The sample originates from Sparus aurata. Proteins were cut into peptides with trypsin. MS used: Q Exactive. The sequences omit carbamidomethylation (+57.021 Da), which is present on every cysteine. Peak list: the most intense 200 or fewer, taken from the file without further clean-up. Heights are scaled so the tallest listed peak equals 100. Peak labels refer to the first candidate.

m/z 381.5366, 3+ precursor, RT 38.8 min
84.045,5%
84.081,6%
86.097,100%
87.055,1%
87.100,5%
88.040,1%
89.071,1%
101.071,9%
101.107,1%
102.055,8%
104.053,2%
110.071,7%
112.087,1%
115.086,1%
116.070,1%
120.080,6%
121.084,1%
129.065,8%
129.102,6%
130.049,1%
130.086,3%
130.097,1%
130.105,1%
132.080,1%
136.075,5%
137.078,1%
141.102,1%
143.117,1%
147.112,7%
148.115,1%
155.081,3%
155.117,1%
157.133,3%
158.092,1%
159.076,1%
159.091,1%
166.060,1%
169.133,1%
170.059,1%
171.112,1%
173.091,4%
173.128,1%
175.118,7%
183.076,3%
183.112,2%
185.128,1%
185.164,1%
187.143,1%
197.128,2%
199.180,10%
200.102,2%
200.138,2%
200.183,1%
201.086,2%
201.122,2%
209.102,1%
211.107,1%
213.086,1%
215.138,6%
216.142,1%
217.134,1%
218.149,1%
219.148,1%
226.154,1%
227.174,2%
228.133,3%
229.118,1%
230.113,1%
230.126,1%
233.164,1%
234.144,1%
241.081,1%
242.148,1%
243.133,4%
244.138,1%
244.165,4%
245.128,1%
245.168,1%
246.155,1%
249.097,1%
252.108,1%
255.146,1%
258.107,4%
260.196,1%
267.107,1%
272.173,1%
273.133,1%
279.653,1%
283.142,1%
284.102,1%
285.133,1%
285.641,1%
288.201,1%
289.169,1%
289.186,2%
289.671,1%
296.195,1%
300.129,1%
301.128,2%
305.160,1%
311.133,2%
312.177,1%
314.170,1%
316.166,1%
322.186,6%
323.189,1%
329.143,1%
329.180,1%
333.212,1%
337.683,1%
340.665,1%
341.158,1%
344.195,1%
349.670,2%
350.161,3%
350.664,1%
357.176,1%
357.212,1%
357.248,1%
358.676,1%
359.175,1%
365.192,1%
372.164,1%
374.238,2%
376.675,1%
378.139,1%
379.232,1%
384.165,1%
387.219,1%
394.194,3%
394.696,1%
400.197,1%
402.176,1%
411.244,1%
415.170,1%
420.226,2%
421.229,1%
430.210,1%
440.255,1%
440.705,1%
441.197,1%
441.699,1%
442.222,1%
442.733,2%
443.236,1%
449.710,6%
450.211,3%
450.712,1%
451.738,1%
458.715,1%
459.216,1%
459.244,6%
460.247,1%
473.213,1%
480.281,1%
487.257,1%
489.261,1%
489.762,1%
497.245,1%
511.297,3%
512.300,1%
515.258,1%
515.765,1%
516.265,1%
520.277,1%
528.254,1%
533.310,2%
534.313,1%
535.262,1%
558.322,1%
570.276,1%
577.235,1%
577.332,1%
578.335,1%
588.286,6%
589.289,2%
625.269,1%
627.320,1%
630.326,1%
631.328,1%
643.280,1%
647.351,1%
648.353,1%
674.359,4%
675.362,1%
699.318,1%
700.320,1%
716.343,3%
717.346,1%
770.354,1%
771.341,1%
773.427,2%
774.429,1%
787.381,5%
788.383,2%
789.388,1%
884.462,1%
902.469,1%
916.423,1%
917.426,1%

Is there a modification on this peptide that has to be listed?
Nope.

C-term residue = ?
R, that is, arginine.

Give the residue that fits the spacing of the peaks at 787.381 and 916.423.
Here the gap is 129.042, a match for glutamate (E) with its residue mass of 129.043.

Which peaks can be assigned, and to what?
- 175.12: y1 +R
- 322.19: y2 +F
- 459.24: y3 +H
- 230.13: y3²⁺
- 588.29: y4 +E
- 716.34: y5 +Q
- 358.68: y5²⁺
- 787.38: y6 +A
- 394.19: y6²⁺
- 916.42: y7 +E
- 458.72: y7²⁺
- 515.26: y8²⁺ +L
- 227.17: b2 +LL
- 158.09: y1-NH3
- 305.16: y2-NH3
- 442.22: y3-NH3
- 570.28: y4-H2O
- 285.64: y4-H2O²⁺
- 699.32: y5-NH3
- 349.67: y5-H2O²⁺
- 350.16: y5-NH3²⁺
- 770.35: y6-NH3
- 449.71: y7-H2O²⁺
- 199.18: a2
- 173.09: internal-EA-CO
- 183.08: internal-EA-H2O
- 200.10: internal-AQ
- 201.09: internal-EA
- 215.14: internal-LE-CO
- 230.11: internal-QE-CO
- 243.13: internal-LE
- 249.10: internal-EH-H2O
- 258.11: internal-QE
- 267.11: internal-EH
- 285.13: internal-HF
- 311.13: internal-EAQ-H2O
- 314.17: internal-LEA
- 329.14: internal-EAQ
- 84.05: immonium E-H2O
- 86.10: immonium L/I
- 101.07: immonium Q
- 102.06: immonium E
- 110.07: immonium H
- 112.09: immonium R-NH3
- 120.08: immonium F
- 87.10: immonium L/I M+1
- 121.08: immonium F M+1
- 200.18: a2 M+1
- 216.14: internal-LE-CO M+1
- 244.14: internal-LE M+1
- 323.19: y2 M+1
- 350.66: y5-NH3²⁺ M+1
- 359.18: y5²⁺ M+1
- 394.70: y6²⁺ M+1
- 450.21: y7-H2O²⁺ M+1
- 450.71: y7-H2O²⁺ M+2
- 459.22: y7²⁺ M+1
- 460.25: y3 M+1
- 589.29: y4 M+1
- 700.32: y5-NH3 M+1
- 717.35: y5 M+1
- 788.38: y6 M+1
- 789.39: y6 M+2
- 917.43: y7 M+1

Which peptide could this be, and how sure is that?
1) LLEAQEHFR: almost certain, 99%

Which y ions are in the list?
y1, y2, y3, y4, y5, y6, y7 and y8.

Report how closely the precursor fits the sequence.
The error is 0.0 ppm, given a calculated m/z of 381.5366.

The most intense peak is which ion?
m/z 86.097 is assigned as immonium L/I, that is, the immonium ion of leucine or isoleucine.

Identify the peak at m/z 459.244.
The m/z 459.244 peak is y3, meaning the last 3 residues (HFR), charge 1+.